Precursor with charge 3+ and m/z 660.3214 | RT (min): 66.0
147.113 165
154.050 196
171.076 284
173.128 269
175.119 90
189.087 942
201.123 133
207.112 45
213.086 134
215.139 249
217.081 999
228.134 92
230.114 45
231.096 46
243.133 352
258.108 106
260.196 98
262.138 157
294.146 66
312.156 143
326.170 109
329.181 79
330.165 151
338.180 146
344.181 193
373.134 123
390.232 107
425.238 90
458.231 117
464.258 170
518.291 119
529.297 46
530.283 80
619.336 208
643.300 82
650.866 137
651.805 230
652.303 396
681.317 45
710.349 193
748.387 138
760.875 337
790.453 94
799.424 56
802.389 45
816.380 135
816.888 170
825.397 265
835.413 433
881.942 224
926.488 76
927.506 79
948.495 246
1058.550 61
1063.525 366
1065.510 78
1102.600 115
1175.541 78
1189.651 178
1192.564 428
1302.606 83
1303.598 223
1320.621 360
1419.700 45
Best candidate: SELETVQEDLSETQKDK
Confidence: 99%
Calculated monoisotopic mass: 1977.9379 Da
Backbone bonds with an ion: 15 of 16
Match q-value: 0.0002
Peaks accounted for: y1 = 147.113, internal TV-CO = 173.128, a2 = 189.087, internal TV = 201.123, internal ET-H2O = 213.086, internal EL-CO = 215.139, b2 = 217.081, internal VQ = 228.134, internal TQ = 230.114, internal ET = 231.096, internal EL = 243.133, internal QE = 258.108, y2 = 262.138, b3-H2O = 312.156, internal LET-H2O = 326.170, internal TVQ = 329.181, b3 = 330.165, internal LET = 344.181, internal QED = 373.134, y3 = 390.232, y4 = 518.291, y5 = 619.336, y11-H2O++ = 651.805, y11-NH3++ = 652.303, y12++ = 710.349, y6 = 748.387, y13++ = 760.875, y14-H2O++ = 816.380, y14-NH3++ = 816.888, y14++ = 825.397, y7 = 835.413, y15++ = 881.942, y8 = 948.495, y9 = 1063.525, y10-NH3 = 1175.541, y10 = 1192.564, y11-H2O = 1302.606, y11-NH3 = 1303.598, y11 = 1320.621, y12 = 1419.700

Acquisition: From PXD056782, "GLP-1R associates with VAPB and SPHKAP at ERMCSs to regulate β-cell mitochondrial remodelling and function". Species of origin: Rattus norvegicus. Proteins were subjected to digestion with trypsin. Instrument = Q Exactive; fragmentation = HCD.